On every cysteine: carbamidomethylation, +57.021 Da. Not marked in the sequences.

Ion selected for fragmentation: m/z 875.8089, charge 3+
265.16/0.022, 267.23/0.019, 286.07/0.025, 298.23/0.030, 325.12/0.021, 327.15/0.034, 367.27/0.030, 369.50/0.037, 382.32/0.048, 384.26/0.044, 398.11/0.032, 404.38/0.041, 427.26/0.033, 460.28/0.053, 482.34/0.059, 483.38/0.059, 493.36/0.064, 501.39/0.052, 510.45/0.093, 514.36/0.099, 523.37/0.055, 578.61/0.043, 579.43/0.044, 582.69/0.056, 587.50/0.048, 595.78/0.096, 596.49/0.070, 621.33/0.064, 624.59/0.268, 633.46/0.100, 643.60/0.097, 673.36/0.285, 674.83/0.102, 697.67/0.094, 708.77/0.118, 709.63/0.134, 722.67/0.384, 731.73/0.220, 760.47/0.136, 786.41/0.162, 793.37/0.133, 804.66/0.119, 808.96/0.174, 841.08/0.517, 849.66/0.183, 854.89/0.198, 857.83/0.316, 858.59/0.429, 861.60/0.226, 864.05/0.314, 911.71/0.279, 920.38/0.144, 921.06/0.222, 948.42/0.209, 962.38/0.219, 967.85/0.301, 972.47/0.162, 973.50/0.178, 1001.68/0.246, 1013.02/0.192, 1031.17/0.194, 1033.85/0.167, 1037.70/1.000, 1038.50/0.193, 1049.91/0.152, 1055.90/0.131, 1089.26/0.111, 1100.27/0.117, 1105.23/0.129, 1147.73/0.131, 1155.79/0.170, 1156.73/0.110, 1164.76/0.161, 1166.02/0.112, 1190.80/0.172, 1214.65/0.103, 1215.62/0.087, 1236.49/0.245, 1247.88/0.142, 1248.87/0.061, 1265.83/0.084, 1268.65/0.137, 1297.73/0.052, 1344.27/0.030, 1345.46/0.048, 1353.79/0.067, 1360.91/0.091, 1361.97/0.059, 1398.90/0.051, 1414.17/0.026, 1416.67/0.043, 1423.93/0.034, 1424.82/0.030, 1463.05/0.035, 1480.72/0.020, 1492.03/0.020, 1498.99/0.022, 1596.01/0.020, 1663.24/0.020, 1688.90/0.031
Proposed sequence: NATIAIAVGHELGLTYNTIYQNLK[+8.0142]
Posterior probability: 0.80
Close rivals: something unlisted, 0.20
Marked peaks:
y4-NH3 493.36
y8^2+ 501.39
y4 510.45
b12^2+ 595.78
b13^2+ 624.59
y10^2+ 633.46
y5 673.36
y12-H2O^2+ 709.63
b15-H2O^2+ 722.67
b15^2+ 731.73
y6 786.41
b9-H2O 793.37
b18-H2O^2+ 911.71
b10 948.42
y8 1001.68
y9-NH3 1147.73
y9 1164.76
b12 1190.80
b23^2+ 1236.49
y10 1265.83
b14 or y11-H2O 1360.91

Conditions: The biological source of the sample is Staphylococcus aureus subsp. aureus str. Newman. Peptides were generated by digestion with trypsin. Expect fragment mass errors of up to 0.5 m/z.